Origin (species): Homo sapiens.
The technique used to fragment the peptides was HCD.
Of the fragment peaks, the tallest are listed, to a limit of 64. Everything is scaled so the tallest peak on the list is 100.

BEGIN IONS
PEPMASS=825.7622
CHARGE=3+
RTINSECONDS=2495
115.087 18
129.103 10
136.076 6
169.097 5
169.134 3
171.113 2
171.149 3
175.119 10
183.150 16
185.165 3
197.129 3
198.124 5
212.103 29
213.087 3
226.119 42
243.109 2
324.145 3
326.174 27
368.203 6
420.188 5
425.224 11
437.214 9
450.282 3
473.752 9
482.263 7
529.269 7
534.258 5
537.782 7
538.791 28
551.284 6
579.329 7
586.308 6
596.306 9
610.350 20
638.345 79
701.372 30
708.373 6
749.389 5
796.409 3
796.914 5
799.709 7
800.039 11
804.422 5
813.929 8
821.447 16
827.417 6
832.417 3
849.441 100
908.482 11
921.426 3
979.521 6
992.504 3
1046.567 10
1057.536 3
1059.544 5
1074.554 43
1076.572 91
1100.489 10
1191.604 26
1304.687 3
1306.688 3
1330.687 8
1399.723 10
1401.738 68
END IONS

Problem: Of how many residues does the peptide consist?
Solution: A total of 22 residues.

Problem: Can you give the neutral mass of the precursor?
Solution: Mass (neutral) 2474.265 Da, computed as (m/z − 1.00728) × 3.

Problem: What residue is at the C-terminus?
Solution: That is arginine (R).

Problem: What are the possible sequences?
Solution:
1. RPMGPVPNPQPIDPASLEEFKR, probability 99%

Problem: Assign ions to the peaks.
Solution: 169.10: int(PA), 169.13: int(PV-28), 175.12: y1, 197.13: int(PV), 198.12: int(PQ-28), 212.10: int(PN), 213.09: int(DP), 226.12: int(PQ), 326.17: int(PID), 368.20: b7^2+, 425.22: b8^2+, 437.21: int(PNPQ), 450.28: y3, 473.75: b9^2+, 529.27: b10-17^2+, 534.26: int(EEFK), 537.78: b10^2+, 538.79: y9^2+, 551.28: int(PQPID), 579.33: y4, 586.31: b11^2+, 596.31: y10^2+, 610.35: a6, 638.35: b6, 701.37: y12^2+, 708.37: y5, 804.42: y6-17, 813.93: y14^2+, 821.45: y6, 832.42: b8-17, 849.44: b8, 908.48: y7, 979.52: y8, 1057.54: b10-17, 1059.54: y9-17, 1074.55: b10, 1076.57: y9, 1191.60: y10, 1304.69: y11, 1399.72: b13, 1401.74: y12

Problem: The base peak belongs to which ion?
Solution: At m/z 849.441 the ion is b8, which denotes the first 8 residues (RPMGPVPN), charge 1+.

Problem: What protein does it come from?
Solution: Plasmalemma vesicle-associated protein (PLVAP, Q9BX97), residues 402 to 423.

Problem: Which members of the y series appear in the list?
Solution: y1, y3, y4, y5, y6, y7, y8, y9, y10, y11, y12 and y14.